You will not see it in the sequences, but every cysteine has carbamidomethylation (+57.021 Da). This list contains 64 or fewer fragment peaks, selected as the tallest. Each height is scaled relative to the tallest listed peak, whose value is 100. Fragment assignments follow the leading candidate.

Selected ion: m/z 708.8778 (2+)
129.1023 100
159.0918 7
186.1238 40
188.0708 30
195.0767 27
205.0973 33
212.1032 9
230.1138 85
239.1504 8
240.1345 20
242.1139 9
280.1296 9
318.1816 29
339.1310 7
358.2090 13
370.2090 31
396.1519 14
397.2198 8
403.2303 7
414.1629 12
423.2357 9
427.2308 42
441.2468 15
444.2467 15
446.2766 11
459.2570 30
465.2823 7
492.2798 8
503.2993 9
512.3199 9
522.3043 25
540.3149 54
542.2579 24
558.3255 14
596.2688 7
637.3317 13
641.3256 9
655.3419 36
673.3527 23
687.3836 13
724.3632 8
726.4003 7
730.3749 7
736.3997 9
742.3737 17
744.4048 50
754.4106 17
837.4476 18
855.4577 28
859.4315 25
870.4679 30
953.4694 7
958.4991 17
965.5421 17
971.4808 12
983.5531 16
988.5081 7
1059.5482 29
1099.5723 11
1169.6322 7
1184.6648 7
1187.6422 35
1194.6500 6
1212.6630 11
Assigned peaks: {"y1": 205.0973, "y2": 318.1816, "y3": 446.2766, "y4": 503.2993, "y6": 687.3836, "y7": 744.4048, "y8": 859.4315, "y9": 958.4991, "y10": 1059.5482, "y11": 1187.6422, "b2": 230.1138, "b3": 358.2090, "b4": 459.2570, "b5": 558.3255, "b6": 673.3527, "b7": 730.3749, "b10": 971.4808, "b11": 1099.5723, "b12": 1212.6630, "y7-H2O": 726.4003, "y11-H2O": 1169.6322, "b2-H2O": 212.1032, "b4-H2O": 441.2468, "b5-H2O": 540.3149, "b6-H2O": 655.3419, "b10-H2O": 953.4694, "b12-H2O": 1194.6500, "a12": 1184.6648, "internal GK": 186.1238, "internal GPS": 242.1139, "internal PSGK": 370.2090, "internal KTVD": 444.2467, "W immonium": 159.0918}
Top candidate: TQKTVDGPSGKLW
Match confidence: confident
Modifications: none | Theoretical neutral mass: 1415.7409 Da | Mass error: +0.1 ppm | Explained intensity: 56% | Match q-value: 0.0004 | Measured neutral mass: 1415.741 Da | Specificity: one end was not made by the enzyme

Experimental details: The sample analysed here came from Caenorhabditis elegans. Recorded for this sample: strain: syp-4::ha(ie29); gfp::cosa-1(meIs8); genotype: HA-tagged SYP-4, GFP-tagged COSA-1; material: meiotic nuclei from germline; time: young adult (48 hours after L1); medium: peptone-enriched nematode growth medium with E. coli OP50; treatment: bait: anti-HA antibody (SYP-4::HA); extract: anti-HA immunoprecipitation, in-gel digestion. Protease used: chymotrypsin.